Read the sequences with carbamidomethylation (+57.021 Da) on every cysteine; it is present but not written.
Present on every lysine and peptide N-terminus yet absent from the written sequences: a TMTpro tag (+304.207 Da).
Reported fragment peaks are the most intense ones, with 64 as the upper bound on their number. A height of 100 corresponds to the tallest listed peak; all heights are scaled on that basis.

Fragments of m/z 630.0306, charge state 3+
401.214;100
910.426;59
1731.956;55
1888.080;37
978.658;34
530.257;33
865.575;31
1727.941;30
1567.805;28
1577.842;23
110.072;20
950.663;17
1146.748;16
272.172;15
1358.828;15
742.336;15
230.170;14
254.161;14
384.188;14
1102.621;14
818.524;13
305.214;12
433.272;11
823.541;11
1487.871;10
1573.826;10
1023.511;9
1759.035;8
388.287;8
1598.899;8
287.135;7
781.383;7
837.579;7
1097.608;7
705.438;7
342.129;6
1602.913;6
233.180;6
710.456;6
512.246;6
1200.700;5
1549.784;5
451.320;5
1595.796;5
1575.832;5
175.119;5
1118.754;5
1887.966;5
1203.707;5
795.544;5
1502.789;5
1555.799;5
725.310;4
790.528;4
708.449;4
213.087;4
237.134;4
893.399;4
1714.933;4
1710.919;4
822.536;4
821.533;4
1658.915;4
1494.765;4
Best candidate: QKIPAPDEPRE
Match confidence: 99%
Calculated mass: 1887.0711 Da
Bonds covered: 6 of 10
Protein: Alpha-1,4 glucan phosphorylase (PYGM, A0A9F5J0H7)
Position in protein: 758-768
Taxon: Python bivittatus
Peak assignments:
213.09,int. PD
254.16,int. PR
287.14,y(2)-NH3
305.21,intact tag
342.13,int. PDE
384.19,y(3)-NH3
401.21,y(3)
433.27,b(1)
512.25,y(4)-H2O
530.26,y(4)
725.31,y(6)-NH3
742.34,y(6)
837.58,a(2)
865.58,b(2)
893.40,y(8)-NH3
910.43,y(8)
950.66,a(3)
978.66,b(3)
1023.51,y(9)
1118.75,a(5)
1146.75,b(5)
1358.83,b(7)
1487.87,b(8)
1888.08,precursor

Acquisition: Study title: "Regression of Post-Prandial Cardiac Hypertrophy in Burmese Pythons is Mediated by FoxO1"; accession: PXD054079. The sample material stems from Python bivittatus. Sample details: material: heart ventricle tissue; mixed: pooled feeding timepoints (TMT multiplex). The proteins underwent trypsin digestion. Spectrometer: Q Exactive HF-X. Fragment m/z values are singly charged equivalents where a charge could be assigned, and as recorded otherwise.